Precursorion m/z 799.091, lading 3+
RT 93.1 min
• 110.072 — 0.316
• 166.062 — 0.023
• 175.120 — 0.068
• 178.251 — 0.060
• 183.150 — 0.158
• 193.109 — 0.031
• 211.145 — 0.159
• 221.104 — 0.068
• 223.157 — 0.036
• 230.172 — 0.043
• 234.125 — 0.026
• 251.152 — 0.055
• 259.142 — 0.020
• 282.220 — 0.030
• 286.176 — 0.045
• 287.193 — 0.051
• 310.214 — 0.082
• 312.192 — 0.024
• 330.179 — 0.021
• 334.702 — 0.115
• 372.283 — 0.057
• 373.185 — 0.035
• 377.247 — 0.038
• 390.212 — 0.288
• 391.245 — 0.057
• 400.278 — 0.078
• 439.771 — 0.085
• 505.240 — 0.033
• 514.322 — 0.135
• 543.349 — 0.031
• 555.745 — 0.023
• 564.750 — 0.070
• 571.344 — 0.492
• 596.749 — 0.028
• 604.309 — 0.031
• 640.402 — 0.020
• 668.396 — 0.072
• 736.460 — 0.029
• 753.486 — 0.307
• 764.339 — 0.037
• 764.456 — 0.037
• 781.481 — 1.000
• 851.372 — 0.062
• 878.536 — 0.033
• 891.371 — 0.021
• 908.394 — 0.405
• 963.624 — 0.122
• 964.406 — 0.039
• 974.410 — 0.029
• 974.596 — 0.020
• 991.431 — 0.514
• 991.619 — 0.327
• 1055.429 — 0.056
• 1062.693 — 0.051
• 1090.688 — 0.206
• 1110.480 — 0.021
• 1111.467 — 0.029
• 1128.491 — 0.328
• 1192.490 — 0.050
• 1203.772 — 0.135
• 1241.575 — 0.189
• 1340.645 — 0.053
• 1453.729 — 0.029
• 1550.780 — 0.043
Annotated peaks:
175.120,y1
390.212,y3
505.240,y4
604.309,y5
764.339,y6
851.372,y7
908.394,y8
1055.429,y9
1192.490,y10
596.749,y10^2
287.193,b1
400.278,b2
514.322,b3
571.344,b4
668.396,b5
781.481,b6
878.536,b7
991.619,b8
1090.688,b9
1203.772,b10
259.142,y2-17
373.185,y3-17
891.371,y8-17
991.431,y9-64
1128.491,y10-64
564.750,y10-64^2
1241.575,y11-64
1340.645,y12-64
1453.729,y13-64
1550.780,y14-64
764.456,b6-17
974.596,b8-17
372.283,a2
543.349,a4
640.402,a5
753.486,a6
963.624,a8
1062.693,a9
183.150,int PL-28
211.145,int PL
223.157,int LH-28
251.152,int LH
310.214,int PLV
110.072,immonium H
230.172,whole tag
Assignment: [+229.1629]-GLNGPLPLVLHM[+15.9949]GSC[+57.0215]VDNTR 99%
Modified residues: a TMT 6/10/11-plex tag on the N-terminus, oxidation on M12 and carbamidomethylation on C15; Formula: C99[13C]4H172N29[15N]O31S2; Explained intensity: 89%; Backbone bonds with an ion: 18 of 19; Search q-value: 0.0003; Measured neutral mass: 2394.251 Da; Specificity: one end was not made by the enzyme; Order not fixed by the main ion series: N18-T19

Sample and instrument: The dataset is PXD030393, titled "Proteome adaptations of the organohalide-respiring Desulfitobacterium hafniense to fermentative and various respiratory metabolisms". Sample organism: Desulfitobacterium hafniense DCB-2. Conditions of this sample: strain: DCB-2; material: cells; extract: OFF-Gel peptide fraction; fraction: 09. The protease used was trypsin. The mass spectrometer used was Orbitrap Fusion Lumos, with HCD as the fragmentation method.